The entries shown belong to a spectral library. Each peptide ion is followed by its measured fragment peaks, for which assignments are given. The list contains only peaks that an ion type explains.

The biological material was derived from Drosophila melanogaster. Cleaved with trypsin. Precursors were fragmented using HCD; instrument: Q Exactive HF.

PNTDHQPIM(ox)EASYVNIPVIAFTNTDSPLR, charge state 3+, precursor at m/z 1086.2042
1430.765 1.00 [y13]
1121.558 0.18 [y10]
1050.517 0.16 [y9]
903.446 0.13 [b8]
1234.641 0.12 [y11]
857.382 0.11 [b15^2]
693.296 0.11 [b6]
1657.899 0.09 [y15]
913.925 0.09 [b16^2]
472.287 0.09 [y4]
1826.854 0.08 [b16]
660.289 0.08 [b12-18^2]
669.293 0.08 [b12^2]
625.777 0.06 [b11^2]
741.820 0.06 [b13-18^2]
1250.544 0.06 [b11]
750.824 0.05 [b13^2]
1333.699 0.05 [y12]
715.889 0.05 [y13^2]
802.407 0.04 [y7]
1713.768 0.04 [b15]
800.358 0.04 [b14^2]
1337.574 0.04 [b12]
1179.504 0.04 [b10]
1599.707 0.04 [b14]
1500.631 0.04 [b13]
1543.834 0.03 [y14]
310.213 0.03 [int IPV]
848.875 0.03 [b15-17^2]
590.256 0.03 [b10^2]
905.416 0.03 [b16-17^2]
1319.580 0.03 [b12-18]
1413.738 0.03 [y13-17]
381.247 0.03 [int PVIA]
791.854 0.03 [b14-17^2]
688.357 0.02 [y6]
848.378 0.02 [b15-18^2]
1756.940 0.02 [y16]
428.173 0.02 [b4]
1320.564 0.02 [b12-17]
565.234 0.02 [b5]
558.260 0.02 [int PIM(ox)EA]
1798.829 0.02 [a16]
385.255 0.02 [y3]
1412.754 0.02 [y13-18]
377.179 0.02 [int YVN]
790.350 0.02 [b7]
1482.622 0.01 [b13-18]
Match probability: 0.98